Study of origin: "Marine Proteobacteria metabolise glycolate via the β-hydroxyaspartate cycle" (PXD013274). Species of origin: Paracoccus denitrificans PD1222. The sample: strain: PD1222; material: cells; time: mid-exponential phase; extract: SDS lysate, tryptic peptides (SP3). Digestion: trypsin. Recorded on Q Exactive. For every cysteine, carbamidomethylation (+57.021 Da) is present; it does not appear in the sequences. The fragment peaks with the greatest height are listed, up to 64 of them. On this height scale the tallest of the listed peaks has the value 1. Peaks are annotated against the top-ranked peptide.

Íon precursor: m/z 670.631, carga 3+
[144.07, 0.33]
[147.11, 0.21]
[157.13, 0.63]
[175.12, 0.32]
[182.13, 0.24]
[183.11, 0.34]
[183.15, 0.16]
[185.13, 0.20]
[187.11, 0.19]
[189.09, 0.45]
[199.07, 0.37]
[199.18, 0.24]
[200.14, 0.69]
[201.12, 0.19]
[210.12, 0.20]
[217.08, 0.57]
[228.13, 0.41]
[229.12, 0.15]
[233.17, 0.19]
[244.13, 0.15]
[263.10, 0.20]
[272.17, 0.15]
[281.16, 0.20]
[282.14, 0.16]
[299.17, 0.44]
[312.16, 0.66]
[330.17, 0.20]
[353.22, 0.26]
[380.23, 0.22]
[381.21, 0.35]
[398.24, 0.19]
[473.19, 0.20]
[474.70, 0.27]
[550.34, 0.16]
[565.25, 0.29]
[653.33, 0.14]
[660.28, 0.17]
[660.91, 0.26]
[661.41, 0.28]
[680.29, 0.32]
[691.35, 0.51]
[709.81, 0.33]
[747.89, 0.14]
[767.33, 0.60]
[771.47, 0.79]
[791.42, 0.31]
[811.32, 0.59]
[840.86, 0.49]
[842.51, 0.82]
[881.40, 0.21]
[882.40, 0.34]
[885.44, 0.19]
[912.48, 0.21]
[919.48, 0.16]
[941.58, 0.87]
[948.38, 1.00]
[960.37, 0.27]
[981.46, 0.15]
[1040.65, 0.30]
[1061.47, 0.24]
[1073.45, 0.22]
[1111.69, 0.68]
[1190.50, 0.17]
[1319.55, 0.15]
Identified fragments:
y1 +R	175.12
y5	565.25
y6 +D	680.29
y7 +M	811.32
y8 +H	948.38
y8++	474.70
y9 +I	1061.47
y10 +E	1190.50
y11 +E	1319.55
y11++	660.28
y12++ +V	709.81
y13++ +D	767.33
y14++ +F	840.86
b2 +DT	217.08
b3 +L	330.17
b2-H2O	199.07
b3-H2O	312.16
a2	189.09
int DVEE	473.19
First choice: DTLFDVEEIHMDSESSR
Confidence: 99%
Formula: C83H128N22O34S | Monoisotopic mass: 2008.8684 Da | Protein: Outer membrane protein assembly factor BamA (bamA, A1B971) | Protein positions: 537-553 | Protein's organism: Paracoccus denitrificans | Observed mass: 2008.871 Da | Residues whose order the peaks leave open: D1-T2, S13-S16